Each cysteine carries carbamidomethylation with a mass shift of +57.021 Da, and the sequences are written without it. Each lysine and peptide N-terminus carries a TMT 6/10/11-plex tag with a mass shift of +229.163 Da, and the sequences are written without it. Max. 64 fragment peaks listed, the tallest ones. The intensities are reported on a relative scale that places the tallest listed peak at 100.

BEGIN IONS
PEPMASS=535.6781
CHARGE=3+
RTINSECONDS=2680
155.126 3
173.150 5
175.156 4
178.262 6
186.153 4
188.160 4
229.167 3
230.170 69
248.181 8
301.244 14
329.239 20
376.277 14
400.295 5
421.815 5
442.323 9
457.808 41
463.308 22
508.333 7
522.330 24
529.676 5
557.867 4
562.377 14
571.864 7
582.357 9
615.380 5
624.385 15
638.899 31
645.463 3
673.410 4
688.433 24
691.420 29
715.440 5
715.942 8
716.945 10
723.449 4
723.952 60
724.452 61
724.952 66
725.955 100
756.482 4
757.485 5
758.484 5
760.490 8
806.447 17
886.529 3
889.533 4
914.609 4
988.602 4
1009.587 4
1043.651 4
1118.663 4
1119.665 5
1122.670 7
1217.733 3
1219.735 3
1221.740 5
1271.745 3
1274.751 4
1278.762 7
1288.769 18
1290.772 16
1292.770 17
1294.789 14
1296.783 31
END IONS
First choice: VLKDEVSK, probability 99%
PTMs: only the fixed ones; Error: +0.5 ppm; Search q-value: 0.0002; Observed mass: 1604.012 Da
Assignments: 376.277 is y1 | 463.308 is y2 | 562.377 is y3 | 691.420 is y4 | 806.447 is y5 | 582.357 is y6++ | 638.899 is y7++ | 329.239 is b1 | 442.323 is b2 | 400.295 is b3++ | 914.609 is b4 | 457.808 is b4++ | 1043.651 is b5 | 522.330 is b5++ | 571.864 is b6++ | 615.380 is b7++ | 673.410 is y4-H2O | 301.244 is a1 | 529.676 is p-H2O+++ | 230.170 is cleaved tag

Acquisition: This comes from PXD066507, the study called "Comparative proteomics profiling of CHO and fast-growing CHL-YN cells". In terms of species, the sample is from Cricetulus griseus. The sample: tmt channels: CHO-K1-IgG cells, CHL-YN-IgG cells, lung tissue (triplicates); fraction: 12. Digestion of the proteins employed trypsin. MS instrument: Orbitrap Fusion Lumos | fragmentation: HCD.